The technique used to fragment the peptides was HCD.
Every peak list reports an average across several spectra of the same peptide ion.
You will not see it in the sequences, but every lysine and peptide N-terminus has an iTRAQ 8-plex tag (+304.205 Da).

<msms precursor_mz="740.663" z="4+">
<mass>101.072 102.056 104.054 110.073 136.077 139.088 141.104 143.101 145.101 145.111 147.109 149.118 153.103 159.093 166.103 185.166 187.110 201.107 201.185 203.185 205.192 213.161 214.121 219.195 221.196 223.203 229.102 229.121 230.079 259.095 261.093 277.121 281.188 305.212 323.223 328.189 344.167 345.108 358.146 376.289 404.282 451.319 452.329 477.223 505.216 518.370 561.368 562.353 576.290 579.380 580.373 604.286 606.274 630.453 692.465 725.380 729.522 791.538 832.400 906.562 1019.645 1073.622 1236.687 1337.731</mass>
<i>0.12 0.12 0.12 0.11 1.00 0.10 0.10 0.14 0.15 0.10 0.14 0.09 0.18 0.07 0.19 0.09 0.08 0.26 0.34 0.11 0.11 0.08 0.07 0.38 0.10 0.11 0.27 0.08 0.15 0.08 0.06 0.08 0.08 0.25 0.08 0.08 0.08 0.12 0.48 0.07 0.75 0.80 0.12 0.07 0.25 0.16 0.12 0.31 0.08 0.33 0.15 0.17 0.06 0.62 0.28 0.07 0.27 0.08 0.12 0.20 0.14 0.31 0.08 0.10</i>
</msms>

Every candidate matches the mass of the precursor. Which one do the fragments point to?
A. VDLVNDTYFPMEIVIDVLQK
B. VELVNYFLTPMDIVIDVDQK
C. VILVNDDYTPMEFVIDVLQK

The answer is VILVNDDYTPMEFVIDVLQK, option C. Tally of matched b and y ions: 7 for A, 3 for B and 12 for C.

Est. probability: 0.99
Fragment assignments: 136.077 is Imm-Y | 451.319 is y1+ | 404.282 is b1+ | 630.453 is b3+ | 358.146 is internal PME | 579.380 is y2+ | 1073.622 is b7+ | 562.353 is y2-NH3+ | 692.465 is y3+ | 729.522 is b4+ | 229.102 is internal PM | 201.107 is internal PM-CO | 305.212 is intact tag | 505.216 is internal PMEF | 906.562 is y5+ | 604.286 is internal PMEFV | 580.373 is y2+ 13C | 230.079 is internal ND | 1019.645 is y6+ | 345.108 is internal NDD | 101.072 is Imm-Q | 102.056 is Imm-E | 452.329 is y1+ 13C | 104.054 is Imm-M | 561.368 is y2-H2O+ | 1337.731 is b9+ | 185.166 is internal LV-CO | 1236.687 is b8+ | 213.161 is internal LV | 229.121 is internal ID | 328.189 is internal VID | 791.538 is y4+ | 277.121 is internal EF | 376.289 is a1+ | 214.121 is internal VN | 261.093 is internal ME